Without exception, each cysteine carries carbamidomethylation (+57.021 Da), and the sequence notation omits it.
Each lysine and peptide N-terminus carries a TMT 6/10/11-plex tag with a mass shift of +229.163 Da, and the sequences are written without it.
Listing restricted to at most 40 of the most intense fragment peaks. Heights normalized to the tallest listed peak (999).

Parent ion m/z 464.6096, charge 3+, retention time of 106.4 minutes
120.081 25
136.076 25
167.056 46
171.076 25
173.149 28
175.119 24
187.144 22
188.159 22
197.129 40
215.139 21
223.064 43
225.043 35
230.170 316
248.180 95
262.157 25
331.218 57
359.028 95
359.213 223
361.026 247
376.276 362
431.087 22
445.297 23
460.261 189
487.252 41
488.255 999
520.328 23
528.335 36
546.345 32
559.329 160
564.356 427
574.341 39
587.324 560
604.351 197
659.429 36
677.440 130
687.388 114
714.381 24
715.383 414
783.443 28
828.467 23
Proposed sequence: EEVQLTSK, probability 99%
Modified residues: only the fixed ones
Monoisotopic mass: 1390.8073 Da
Matched intensity: 78%
Backbone bonds with an ion: 6 of 7
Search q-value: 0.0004
Observed mass: 1390.807 Da
Order not shown by the fragments: T6-S7
Peaks accounted for: 488.255 -> b2, 587.324 -> b3, 564.356 -> y3, 715.383 -> b4, 376.276 -> y1, 230.170 -> cleaved tag, 359.213 -> b1, 460.261 -> a2, 559.329 -> a3, 677.440 -> y4, 687.388 -> a4, 331.218 -> a1, 197.129 -> internal LT-H2O, 659.429 -> y4-H2O, 546.345 -> y3-H2O, 445.297 -> y2-H2O, 828.467 -> b5, 187.144 -> internal LT-CO, 215.139 -> internal LT

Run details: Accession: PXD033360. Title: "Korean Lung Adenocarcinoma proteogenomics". The sample material stems from Homo sapiens. Recorded for this sample: material: lung tissue; clinical group: never-smoker lung adenocarcinoma without EGFR or ALK alteration; extract: tryptic peptides, high-pH reversed-phase fraction, global proteome; fraction: 5. Proteolysis: trypsin. Spectra were recorded on Q Exactive using HCD fragmentation.